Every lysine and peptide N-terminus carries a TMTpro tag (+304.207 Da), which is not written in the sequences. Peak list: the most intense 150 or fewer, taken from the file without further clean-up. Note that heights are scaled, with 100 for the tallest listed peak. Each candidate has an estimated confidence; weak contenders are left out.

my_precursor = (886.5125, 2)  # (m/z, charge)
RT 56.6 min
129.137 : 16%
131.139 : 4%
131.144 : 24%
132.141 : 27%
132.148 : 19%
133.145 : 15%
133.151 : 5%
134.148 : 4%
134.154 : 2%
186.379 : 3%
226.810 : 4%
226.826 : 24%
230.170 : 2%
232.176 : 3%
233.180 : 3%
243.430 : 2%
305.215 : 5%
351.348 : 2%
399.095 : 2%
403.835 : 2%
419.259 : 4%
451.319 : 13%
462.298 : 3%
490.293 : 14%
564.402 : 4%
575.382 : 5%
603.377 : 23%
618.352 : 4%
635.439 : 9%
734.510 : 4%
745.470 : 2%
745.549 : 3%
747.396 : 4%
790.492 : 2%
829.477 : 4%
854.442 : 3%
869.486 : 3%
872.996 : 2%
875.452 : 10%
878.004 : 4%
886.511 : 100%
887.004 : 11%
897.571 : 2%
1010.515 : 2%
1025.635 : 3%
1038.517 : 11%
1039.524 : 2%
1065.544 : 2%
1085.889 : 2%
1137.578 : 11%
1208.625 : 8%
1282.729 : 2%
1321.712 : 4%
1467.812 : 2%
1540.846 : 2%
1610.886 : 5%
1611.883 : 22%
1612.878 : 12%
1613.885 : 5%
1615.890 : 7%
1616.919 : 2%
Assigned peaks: 451.32 = y1, 564.40 = y2, 635.44 = y3, 734.51 = y4, 897.57 = y5, 1025.64 = y6, 1282.73 = y8, 490.29 = b2, 618.35 = b3, 747.40 = b4, 875.45 = b5, 1038.52 = b6, 1137.58 = b7, 1208.63 = b8, 1321.71 = b9, 462.30 = a2, 1010.52 = a6, 878.00 = parent-NH3++, 886.51 = parent++, 305.22 = whole tag, 129.14 = reporter ion, 131.14 = reporter ion, 131.14 = reporter ion, 132.14 = reporter ion, 132.15 = reporter ion, 133.15 = reporter ion, 133.15 = reporter ion, 134.15 = reporter ion, 134.15 = reporter ion, 1039.52 = b6 13C
Match: GQQEQYVALK
Chance of being right: 0.99
Mass error: -1.2 ppm
Bonds covered: 8 of 9
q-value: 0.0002

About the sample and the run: Proteins were subjected to digestion with trypsin. The peptides were measured on Orbitrap Fusion Lumos.